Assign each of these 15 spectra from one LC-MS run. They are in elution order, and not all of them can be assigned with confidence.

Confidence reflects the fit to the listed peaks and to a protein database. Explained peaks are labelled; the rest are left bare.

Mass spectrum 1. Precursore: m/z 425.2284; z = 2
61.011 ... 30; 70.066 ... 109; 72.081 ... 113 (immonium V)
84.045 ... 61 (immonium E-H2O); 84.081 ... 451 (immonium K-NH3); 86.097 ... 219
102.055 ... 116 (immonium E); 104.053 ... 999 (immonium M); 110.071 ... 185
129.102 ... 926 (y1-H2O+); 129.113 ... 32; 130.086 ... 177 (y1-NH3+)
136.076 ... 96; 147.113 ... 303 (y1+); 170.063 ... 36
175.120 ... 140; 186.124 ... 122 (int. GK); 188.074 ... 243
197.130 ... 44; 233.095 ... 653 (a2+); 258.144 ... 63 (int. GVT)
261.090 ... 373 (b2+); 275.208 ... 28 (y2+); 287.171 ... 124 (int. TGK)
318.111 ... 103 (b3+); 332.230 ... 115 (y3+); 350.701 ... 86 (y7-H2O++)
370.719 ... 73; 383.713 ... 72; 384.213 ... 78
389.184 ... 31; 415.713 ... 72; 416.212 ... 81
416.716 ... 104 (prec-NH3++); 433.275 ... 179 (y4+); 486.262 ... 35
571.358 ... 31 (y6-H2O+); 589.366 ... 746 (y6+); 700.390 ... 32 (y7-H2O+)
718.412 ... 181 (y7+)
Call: MEGVTGKK - 98%
Chemical formula: C35H64N10O12S | Mass error: -0.4 ppm | Order not shown by the fragments: none

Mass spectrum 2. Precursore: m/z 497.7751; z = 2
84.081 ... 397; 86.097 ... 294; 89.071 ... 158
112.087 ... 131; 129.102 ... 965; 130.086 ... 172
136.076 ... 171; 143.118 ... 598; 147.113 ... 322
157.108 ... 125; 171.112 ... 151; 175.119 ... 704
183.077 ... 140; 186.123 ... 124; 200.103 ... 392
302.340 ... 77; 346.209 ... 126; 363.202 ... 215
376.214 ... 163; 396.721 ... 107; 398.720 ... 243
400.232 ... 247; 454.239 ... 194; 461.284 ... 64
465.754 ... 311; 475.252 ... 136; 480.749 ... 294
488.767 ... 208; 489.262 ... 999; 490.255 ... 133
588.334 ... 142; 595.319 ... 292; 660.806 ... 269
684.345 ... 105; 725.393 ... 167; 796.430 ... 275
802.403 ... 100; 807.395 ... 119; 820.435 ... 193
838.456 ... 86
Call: no confident match

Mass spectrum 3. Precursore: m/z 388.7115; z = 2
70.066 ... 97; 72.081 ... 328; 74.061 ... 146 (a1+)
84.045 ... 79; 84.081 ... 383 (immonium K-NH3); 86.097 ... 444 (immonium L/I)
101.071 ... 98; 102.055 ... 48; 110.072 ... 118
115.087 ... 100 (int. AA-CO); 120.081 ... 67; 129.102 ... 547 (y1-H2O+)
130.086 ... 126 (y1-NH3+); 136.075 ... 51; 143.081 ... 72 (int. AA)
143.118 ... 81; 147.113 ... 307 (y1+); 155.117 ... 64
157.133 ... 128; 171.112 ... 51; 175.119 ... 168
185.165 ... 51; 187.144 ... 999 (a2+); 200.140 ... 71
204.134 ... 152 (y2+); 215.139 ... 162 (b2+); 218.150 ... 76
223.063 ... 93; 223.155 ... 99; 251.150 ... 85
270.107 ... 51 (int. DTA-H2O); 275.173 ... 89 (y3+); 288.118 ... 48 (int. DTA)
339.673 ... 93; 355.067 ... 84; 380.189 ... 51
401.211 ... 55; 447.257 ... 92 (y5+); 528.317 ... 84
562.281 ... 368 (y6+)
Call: TLDTAAGK - 80%

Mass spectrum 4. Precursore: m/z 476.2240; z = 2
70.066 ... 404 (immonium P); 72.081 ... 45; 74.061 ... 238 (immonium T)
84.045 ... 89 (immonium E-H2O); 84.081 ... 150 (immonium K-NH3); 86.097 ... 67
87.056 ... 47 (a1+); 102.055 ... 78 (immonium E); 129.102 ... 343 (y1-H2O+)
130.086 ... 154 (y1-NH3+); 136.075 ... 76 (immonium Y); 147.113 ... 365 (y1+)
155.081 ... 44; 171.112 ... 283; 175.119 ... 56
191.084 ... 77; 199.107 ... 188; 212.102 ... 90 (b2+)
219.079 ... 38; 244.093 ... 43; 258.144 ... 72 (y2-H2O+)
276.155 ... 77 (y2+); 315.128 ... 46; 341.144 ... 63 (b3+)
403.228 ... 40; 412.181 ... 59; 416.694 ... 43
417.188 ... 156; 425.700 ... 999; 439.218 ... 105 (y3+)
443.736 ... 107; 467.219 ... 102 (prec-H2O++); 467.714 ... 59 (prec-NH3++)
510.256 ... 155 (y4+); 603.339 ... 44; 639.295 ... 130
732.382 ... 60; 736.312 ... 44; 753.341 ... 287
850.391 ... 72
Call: NPETAYEK - 95%
Chemical formula: C41H62N10O16 | Mass error: -1.1 ppm | Order not shown by the fragments: N1-P2

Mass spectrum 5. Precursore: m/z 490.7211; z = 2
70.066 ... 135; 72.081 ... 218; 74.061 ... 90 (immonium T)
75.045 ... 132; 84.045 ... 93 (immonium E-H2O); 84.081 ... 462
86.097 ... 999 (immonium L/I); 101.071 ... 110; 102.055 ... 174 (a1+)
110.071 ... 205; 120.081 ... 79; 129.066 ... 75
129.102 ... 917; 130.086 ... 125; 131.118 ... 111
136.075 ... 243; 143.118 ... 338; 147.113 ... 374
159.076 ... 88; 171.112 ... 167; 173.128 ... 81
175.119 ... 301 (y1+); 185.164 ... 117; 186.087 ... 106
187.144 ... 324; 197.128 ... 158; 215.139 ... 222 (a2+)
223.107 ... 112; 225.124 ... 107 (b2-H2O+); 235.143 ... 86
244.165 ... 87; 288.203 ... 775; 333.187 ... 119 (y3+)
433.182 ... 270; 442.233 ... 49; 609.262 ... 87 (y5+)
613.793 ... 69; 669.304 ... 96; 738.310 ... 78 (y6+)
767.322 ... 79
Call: EIEEM(ox)TGR - 35%; else ELEEM(ox)TGR - 35%

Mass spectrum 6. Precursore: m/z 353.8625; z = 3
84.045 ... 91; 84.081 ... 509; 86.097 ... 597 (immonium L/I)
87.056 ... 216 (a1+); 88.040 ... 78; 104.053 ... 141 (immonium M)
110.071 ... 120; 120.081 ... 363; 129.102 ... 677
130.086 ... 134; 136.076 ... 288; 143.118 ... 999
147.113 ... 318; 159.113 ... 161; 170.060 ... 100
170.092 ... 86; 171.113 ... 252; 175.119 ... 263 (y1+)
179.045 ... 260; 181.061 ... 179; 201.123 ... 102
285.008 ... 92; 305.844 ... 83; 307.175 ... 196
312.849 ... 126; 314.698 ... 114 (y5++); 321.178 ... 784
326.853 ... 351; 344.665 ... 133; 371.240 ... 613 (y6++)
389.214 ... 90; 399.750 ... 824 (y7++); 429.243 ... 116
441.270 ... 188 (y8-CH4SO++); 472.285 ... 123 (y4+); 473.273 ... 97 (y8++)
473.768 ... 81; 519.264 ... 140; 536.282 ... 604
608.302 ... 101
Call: NM(ox)GIRPTVR - 95%
Chemical formula: C43H78N16O13S | Mass error: +0.2 ppm | Order not shown by the fragments: P6-V8

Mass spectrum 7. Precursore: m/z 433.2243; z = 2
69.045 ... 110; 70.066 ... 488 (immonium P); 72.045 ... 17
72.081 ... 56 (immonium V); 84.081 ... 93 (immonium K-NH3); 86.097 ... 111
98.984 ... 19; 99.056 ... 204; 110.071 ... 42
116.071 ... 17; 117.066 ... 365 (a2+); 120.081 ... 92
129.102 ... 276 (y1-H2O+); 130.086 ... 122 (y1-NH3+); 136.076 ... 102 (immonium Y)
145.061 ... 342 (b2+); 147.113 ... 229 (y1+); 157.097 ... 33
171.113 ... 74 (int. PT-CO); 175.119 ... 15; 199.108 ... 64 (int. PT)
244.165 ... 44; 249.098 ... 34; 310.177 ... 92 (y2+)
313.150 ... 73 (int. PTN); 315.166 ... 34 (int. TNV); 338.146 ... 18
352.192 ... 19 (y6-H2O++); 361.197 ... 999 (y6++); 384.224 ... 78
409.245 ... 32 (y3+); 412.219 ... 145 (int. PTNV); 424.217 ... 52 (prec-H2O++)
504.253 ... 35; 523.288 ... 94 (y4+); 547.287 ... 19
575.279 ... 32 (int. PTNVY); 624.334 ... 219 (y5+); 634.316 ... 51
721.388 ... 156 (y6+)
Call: GSPTNVYK - 95%
Chemical formula: C38H60N10O13 | Mass error: -0.1 ppm | Order not shown by the fragments: G1-S2

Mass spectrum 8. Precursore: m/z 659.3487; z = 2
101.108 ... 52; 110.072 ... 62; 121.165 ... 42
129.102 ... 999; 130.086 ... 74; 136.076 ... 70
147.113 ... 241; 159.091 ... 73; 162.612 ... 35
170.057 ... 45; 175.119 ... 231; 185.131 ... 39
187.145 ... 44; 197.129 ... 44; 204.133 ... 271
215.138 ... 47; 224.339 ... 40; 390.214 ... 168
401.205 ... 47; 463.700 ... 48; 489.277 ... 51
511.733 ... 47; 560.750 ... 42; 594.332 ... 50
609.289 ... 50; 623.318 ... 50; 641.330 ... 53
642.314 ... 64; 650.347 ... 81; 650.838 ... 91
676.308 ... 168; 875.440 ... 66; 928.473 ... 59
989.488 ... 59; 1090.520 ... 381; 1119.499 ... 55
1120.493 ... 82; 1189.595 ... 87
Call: no confident match

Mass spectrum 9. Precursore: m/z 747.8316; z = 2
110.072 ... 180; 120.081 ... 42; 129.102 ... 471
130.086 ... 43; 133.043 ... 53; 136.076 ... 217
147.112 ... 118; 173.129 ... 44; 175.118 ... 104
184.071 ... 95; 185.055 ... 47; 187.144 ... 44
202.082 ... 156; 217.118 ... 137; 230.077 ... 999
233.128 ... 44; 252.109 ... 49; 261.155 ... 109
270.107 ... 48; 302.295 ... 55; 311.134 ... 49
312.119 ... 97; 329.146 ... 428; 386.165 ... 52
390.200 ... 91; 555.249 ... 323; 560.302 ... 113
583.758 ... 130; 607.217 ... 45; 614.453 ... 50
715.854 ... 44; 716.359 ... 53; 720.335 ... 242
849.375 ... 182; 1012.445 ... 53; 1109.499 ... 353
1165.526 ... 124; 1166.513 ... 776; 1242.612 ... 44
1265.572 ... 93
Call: none found

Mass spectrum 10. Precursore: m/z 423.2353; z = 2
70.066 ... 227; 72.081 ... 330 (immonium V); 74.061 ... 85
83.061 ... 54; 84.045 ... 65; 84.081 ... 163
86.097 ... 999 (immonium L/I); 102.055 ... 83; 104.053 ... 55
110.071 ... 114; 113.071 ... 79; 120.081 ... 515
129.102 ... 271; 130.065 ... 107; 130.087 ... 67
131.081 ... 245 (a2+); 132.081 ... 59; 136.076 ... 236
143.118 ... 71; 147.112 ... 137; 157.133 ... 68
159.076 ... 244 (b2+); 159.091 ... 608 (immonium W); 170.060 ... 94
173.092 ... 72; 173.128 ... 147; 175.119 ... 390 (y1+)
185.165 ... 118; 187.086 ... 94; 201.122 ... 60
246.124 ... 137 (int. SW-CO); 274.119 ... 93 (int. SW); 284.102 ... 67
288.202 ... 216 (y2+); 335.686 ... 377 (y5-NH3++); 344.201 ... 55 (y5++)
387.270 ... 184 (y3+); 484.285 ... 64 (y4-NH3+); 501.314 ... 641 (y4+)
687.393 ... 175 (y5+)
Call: ASWNVIR - 85%
Chemical formula: C38H60N12O10 | Mass error: +0.6 ppm | Order not shown by the fragments: A1-S2

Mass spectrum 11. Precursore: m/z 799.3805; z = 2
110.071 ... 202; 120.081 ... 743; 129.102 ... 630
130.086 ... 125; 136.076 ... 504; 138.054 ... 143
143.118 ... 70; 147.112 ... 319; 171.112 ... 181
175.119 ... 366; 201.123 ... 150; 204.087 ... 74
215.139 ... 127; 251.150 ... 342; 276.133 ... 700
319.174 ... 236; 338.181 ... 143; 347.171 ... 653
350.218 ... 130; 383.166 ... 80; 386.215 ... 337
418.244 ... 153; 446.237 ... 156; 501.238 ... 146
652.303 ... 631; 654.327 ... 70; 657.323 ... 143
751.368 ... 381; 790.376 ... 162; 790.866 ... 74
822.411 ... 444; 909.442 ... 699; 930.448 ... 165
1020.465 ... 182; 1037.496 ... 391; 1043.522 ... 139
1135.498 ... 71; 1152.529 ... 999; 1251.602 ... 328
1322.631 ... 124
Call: none found

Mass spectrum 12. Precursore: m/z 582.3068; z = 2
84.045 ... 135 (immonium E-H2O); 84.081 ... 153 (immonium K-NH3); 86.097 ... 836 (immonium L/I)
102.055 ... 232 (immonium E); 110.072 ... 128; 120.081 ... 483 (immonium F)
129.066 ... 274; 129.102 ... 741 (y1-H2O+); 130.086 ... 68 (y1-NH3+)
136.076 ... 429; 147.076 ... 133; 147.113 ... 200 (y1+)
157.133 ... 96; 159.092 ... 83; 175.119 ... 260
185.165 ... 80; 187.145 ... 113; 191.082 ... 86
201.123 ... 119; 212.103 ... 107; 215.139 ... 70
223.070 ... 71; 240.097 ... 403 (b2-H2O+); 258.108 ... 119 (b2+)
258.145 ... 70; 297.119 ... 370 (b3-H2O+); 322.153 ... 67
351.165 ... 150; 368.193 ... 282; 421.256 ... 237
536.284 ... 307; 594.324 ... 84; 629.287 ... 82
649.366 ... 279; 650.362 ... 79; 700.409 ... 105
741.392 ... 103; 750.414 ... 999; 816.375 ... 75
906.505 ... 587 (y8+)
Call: QEGFKAIENK - 35%

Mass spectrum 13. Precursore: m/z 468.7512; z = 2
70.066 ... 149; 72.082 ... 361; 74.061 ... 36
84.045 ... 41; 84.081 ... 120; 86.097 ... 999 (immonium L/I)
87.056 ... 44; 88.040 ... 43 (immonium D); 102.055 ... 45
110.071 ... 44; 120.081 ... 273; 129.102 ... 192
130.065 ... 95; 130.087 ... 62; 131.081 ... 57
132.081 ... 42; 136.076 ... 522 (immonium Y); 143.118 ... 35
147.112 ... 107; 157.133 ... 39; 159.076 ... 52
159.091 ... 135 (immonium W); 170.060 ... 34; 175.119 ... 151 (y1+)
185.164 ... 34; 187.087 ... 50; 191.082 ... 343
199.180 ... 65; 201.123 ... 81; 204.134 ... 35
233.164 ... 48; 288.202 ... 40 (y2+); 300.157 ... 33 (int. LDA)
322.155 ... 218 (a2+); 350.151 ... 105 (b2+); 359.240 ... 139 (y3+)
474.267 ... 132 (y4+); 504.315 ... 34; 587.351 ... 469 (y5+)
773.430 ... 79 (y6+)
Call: YWLDAIR - 98%
Chemical formula: C45H65N11O11 | Mass error: +1.4 ppm | Order not shown by the fragments: none

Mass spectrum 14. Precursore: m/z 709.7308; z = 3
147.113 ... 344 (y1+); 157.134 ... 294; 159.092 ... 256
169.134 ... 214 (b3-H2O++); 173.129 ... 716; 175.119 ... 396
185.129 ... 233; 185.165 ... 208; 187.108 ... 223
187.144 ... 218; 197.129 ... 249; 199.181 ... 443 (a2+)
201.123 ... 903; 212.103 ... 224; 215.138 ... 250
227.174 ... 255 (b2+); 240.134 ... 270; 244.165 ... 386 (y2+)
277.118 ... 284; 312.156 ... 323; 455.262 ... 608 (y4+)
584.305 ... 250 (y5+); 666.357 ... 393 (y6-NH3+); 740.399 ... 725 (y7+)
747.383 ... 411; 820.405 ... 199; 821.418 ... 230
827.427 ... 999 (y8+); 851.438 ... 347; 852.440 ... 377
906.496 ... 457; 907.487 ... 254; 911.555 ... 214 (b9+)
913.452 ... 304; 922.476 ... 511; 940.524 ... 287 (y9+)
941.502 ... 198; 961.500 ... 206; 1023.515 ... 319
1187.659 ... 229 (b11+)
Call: ILKDAGLTVFELSGVEPNPK - 90%
Chemical formula: C97H159N23O30 | Mass error: +3.9 ppm | Order not shown by the fragments: K3-V9, F10-E11, G14-V15, P17-N18

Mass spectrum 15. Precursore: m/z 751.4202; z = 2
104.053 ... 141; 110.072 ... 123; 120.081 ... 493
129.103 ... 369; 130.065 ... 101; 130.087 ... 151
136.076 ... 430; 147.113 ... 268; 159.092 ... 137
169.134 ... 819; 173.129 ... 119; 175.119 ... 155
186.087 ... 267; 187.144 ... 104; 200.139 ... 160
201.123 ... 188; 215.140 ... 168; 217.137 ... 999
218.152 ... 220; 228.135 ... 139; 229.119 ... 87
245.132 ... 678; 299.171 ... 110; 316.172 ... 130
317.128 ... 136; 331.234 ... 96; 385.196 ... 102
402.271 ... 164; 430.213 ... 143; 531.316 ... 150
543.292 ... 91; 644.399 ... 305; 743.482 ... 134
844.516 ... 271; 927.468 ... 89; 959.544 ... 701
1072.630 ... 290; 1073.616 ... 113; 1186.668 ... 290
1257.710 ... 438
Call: no confident match

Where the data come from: enzyme=trypsin.